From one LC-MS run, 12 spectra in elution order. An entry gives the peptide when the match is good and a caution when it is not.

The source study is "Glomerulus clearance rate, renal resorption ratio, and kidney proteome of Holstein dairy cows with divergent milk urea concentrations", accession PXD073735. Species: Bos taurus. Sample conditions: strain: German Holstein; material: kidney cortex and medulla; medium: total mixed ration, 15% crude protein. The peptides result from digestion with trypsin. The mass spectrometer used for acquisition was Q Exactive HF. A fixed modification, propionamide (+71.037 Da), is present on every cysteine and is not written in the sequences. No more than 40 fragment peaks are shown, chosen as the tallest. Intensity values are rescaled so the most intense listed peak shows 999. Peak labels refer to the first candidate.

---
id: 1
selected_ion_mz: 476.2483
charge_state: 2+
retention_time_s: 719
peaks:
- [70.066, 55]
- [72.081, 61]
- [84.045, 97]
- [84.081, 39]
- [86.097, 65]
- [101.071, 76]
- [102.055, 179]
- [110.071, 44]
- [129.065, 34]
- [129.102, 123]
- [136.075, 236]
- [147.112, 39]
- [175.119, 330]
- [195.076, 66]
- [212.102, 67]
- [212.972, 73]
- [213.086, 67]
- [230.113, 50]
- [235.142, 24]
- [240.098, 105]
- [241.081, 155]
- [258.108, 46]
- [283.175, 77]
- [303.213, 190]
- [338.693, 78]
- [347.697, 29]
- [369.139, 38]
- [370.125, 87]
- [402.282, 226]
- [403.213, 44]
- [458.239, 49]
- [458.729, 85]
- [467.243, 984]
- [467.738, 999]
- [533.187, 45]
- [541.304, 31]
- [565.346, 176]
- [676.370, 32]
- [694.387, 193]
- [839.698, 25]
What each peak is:
y1 +R	175.119
y2 +K	303.213
y3 +V	402.282
y4 +Y	565.346
y4^2+	283.175
y5 +E	694.387
y5^2+	347.697
b2 +QE	258.108
y5-18	676.370
y5-18^2+	338.693
y6-18^2+	403.213
b2-18	240.098
b2-17	241.081
b3-18	369.139
b3-17	370.125
b4-17	533.187
a1	101.071
a2	230.113
parent-18^2+	467.243
parent-17^2+	467.738
V immonium	72.081
E-18 immonium	84.045
K-17 immonium	84.081
E immonium	102.055
Y immonium	136.075
Proposed sequence: QEEYVKR [99%]

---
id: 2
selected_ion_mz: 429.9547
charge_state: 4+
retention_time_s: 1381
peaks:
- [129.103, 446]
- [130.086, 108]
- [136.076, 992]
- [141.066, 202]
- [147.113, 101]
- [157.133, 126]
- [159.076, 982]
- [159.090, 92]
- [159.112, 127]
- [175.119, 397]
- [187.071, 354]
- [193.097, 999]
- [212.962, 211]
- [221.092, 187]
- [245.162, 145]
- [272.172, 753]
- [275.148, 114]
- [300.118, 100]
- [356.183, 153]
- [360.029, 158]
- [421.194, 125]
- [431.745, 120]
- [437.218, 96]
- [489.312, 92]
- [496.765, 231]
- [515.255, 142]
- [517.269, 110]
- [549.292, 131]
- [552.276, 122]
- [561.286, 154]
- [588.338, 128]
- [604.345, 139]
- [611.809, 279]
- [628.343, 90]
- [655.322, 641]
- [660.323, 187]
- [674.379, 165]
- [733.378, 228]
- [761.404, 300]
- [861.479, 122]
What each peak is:
y1 +R	175.119
y4 +SVK	489.312
y4^2+	245.162
y5 +D	604.345
y6 +E	733.378
y7 +K	861.479
y8^2+ +M	496.765
y9^2+ +E	561.286
y10^2+ +T	611.809
y11^2+ +S	655.322
y11^3+	437.218
b2 +DA	187.071
y9-18^2+	552.276
a2	159.076
internal GY-28	193.097
internal GY	221.092
Y immonium	136.076
Proposed sequence: DAGYSTEMKEDSVKR as its M+1 isotope [99%]

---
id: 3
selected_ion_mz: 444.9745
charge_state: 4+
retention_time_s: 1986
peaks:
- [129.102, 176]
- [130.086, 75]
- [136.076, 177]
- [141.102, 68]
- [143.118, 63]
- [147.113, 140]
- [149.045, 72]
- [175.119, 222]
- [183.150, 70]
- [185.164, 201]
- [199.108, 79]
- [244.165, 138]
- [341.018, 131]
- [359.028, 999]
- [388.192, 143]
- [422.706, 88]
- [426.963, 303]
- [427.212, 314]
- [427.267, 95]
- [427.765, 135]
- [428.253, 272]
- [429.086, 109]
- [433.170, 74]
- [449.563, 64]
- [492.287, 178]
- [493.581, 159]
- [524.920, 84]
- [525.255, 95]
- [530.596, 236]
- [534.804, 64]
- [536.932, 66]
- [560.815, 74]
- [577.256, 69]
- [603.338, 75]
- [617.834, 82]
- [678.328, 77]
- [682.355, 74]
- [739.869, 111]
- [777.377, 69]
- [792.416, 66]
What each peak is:
y1 +R	175.119
y7^2+	427.765
y8^2+ +E	492.287
y9^2+ +H	560.815
y10^2+ +N	617.834
y11^2+ +E	682.355
y12^2+ +D	739.869
y12^3+	493.581
y14^4+ +PE	426.963
a2	141.102
y14^4+ isotope	427.212
Proposed sequence: APEDENHEALRPLER as its M+1 isotope [99%]

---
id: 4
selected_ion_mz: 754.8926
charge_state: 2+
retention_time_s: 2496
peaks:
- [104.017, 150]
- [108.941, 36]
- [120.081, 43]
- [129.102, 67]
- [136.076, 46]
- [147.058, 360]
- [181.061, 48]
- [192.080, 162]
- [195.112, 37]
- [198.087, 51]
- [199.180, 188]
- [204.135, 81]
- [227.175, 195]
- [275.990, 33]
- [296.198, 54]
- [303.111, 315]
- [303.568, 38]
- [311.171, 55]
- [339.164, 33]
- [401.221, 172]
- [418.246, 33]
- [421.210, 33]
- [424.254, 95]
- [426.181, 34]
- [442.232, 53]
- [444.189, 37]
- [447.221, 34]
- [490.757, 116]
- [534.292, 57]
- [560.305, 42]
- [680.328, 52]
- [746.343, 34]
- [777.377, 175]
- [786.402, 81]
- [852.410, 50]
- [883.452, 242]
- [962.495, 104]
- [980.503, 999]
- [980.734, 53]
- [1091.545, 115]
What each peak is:
y2 +GK	204.135
y4 +QN[Deamidated]	447.221
y5 +I	560.305
y7 +PE	786.402
y8 +P	883.452
y8^2+	442.232
y9 +P	980.503
y9^2+	490.757
b2 +IL	227.175
b3 +C	401.221
y1-18	129.102
y9-18	962.495
y10-17	1091.545
a2	199.180
internal PP	195.112
internal CQ	303.111
internal PPPE	421.210
internal PPPEI	534.292
internal PPEIQN[Deamidated]	680.328
Proposed sequence: ILCQPPPEIQN[Deamidated]GK [90%]; else ILCQPPPEIQ[Deamidated]NGK [5%]

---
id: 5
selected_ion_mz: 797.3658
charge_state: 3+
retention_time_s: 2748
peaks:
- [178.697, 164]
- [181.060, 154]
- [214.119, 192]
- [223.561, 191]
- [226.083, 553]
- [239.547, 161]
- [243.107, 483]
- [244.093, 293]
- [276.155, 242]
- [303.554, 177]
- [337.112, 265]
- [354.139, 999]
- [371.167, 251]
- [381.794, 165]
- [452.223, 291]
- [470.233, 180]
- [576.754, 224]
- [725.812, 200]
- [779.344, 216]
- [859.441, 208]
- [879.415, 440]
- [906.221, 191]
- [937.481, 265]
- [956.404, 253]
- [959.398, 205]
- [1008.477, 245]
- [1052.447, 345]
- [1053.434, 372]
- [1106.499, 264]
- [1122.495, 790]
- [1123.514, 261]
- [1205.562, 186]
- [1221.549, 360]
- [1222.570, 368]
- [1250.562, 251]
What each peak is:
y2 +EK	276.155
y7	879.415
y9 +NE	1122.495
b2 +QN	243.107
b3 +Q	371.167
b4 +V	470.233
b8	956.404
b2-17	226.083
b3-17	354.139
b4-18	452.223
b9-18	1052.447
b11-18	1250.562
internal NV	214.119
internal QD	244.093
Proposed sequence: QNQVQDNENVVNEYSSH[Oxidation]LEK [35%]; else none of these [65%]

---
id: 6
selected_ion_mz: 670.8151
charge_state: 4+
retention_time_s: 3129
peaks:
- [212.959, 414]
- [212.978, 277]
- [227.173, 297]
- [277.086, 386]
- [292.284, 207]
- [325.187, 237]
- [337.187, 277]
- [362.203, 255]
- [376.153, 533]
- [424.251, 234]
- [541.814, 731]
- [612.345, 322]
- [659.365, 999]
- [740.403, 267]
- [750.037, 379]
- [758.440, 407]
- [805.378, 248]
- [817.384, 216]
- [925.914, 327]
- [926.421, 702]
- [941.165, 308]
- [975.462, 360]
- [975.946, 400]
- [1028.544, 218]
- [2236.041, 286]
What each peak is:
y4	362.203
y6 +HL	612.345
y7 +Q	740.403
y17^2+	925.914
b2 +M[Oxidation]E	277.086
b3 +V	376.153
y17^2+ isotope	926.421
Proposed sequence: M[Oxidation]EVGPTVVGDEHSDPELMQHLGASK as its M+1 isotope [90%]

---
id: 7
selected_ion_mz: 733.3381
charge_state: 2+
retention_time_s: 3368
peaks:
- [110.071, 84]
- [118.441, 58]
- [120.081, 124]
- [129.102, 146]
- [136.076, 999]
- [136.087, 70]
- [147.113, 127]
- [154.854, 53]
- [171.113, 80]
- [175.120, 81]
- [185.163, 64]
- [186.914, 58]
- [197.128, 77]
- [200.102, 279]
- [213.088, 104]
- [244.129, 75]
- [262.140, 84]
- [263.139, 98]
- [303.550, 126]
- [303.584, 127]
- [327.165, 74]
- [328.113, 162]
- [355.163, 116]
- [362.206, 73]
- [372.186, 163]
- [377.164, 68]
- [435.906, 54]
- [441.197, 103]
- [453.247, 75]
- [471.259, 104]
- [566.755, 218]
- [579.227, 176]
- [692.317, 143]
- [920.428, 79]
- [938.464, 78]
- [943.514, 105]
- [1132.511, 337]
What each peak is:
y1 +K	147.113
y2 +D	262.140
y3 +D	377.164
y5 +SN[Deamidated]	579.227
y6 +I	692.317
y8 +DI	920.428
y10 +PD	1132.511
y10^2+	566.755
b2 +IG	171.113
y1-18	129.102
y2-18	244.129
internal PD	213.088
internal PDD	328.113
internal PDDI	441.197
Y immonium	136.076
Proposed sequence: IGYPDDIISN[Deamidated]DDK [98%]

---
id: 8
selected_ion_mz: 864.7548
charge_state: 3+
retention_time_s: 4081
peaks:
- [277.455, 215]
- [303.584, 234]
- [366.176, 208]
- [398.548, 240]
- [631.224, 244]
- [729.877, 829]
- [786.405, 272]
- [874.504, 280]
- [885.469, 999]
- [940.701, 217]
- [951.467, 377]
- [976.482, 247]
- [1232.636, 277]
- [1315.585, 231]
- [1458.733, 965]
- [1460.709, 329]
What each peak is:
y7	874.504
y10 +TQE	1232.636
y12 +PE	1458.733
y12^2+	729.877
y13^2+ +L	786.405
y15^2+ +PT	885.469
Proposed sequence: WSNMATMPTLPETQESIKEEIR as its M+1 isotope [60%]; else none of these [40%]

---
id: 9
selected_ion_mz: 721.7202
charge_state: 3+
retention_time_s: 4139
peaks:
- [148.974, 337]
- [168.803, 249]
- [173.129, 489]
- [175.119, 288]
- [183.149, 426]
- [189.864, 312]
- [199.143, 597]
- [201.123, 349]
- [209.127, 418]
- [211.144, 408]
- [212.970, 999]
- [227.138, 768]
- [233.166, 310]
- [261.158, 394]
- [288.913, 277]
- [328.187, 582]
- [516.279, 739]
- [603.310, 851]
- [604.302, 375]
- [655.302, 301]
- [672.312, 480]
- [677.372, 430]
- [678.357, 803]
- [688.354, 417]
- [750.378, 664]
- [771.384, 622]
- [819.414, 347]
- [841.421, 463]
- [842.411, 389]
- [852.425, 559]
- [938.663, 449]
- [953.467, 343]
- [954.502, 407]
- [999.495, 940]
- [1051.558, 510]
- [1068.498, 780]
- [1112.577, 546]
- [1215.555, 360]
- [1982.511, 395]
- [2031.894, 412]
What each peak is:
y6	678.357
y7 +Y	841.421
y8 +L	954.502
y9 +P	1051.558
b6	672.312
b7 +V	771.384
b9 +LD	999.495
b10 +L	1112.577
y12-17^2+	688.354
b6-17	655.302
internal VLD	328.187
Proposed sequence: KEEDGIVLDLPLYPAHPQ[Deamidated]K [35%]; else none of these [65%]

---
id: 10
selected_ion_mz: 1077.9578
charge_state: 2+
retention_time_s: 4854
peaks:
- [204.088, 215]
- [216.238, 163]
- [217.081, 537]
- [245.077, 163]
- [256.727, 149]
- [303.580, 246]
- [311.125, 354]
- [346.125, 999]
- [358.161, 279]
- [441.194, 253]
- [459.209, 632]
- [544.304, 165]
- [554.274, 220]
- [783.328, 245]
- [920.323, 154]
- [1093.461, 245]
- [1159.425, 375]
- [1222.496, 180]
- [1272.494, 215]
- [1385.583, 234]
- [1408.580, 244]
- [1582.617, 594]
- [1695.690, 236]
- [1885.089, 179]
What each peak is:
y2 +YE	311.125
y9	1093.461
y10 +E	1222.496
y11 +W	1408.580
y12 +C	1582.617
y13 +L	1695.690
b2 +TD	217.081
b3 +E	346.125
b4 +L	459.209
b4-18	441.194
b5-18	554.274
internal DE	245.077
internal DEL	358.161
Proposed sequence: TDELLCWEDSSGHWLYE as its M+1 isotope [99%]

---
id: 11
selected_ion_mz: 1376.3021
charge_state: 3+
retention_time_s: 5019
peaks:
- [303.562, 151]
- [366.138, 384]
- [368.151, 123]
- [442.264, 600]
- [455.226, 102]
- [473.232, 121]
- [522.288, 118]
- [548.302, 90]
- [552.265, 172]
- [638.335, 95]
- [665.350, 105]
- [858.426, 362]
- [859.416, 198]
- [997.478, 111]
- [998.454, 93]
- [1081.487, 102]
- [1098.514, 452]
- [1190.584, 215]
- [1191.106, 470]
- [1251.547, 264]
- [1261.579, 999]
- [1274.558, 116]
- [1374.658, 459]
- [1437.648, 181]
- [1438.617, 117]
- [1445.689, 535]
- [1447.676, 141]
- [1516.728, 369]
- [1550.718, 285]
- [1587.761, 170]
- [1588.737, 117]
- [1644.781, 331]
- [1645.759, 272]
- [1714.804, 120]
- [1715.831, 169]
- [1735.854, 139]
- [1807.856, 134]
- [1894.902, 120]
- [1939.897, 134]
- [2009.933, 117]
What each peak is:
y4	522.288
y9	1098.514
y10 +Y	1261.579
y11 +I	1374.658
y12 +A	1445.689
y13 +A	1516.728
y14 +A	1587.761
y15 +G	1644.781
b5	473.232
b11	1251.547
b12 +W	1437.648
b13 +I	1550.718
y9-17	1081.487
b5-18	455.226
Proposed sequence: TGSNLSYDIHYWIGQASSQDEQGAAAIYTTQMDDFLK as its M+2 isotope [85%]; else none of these [15%]

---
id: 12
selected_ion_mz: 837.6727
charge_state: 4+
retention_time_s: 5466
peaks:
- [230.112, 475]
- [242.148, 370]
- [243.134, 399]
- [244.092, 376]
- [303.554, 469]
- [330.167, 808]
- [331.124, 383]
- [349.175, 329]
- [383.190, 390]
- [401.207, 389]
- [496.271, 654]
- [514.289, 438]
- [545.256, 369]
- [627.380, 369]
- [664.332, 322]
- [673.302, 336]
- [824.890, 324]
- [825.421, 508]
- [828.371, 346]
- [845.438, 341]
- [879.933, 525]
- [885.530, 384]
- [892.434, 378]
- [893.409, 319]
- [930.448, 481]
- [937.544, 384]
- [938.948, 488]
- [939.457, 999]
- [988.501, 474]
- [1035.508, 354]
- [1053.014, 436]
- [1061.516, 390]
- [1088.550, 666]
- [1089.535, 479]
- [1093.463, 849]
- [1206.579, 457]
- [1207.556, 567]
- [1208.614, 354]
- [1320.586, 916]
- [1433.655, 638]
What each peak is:
y3 +SDK	349.175
y9	1093.463
y11 +NL	1320.586
y12 +L	1433.655
y16^2+	938.948
y17^2+ +V	988.501
y18^2+ +E	1053.014
y19^2+ +A	1088.550
b3 +SIE	330.167
b5 +LA	514.289
b6 +L	627.380
y15-17^2+	879.933
y16-17^2+	930.448
b5-18	496.271
internal TQ	230.112
internal IE	243.134
internal QD	244.092
internal SQD	331.124
y16^2+ isotope	939.457
Proposed sequence: SIELALTSQDIAEVTQTLLNLAEFMEHSDK as its M+1 isotope [85%]; else none of these [15%]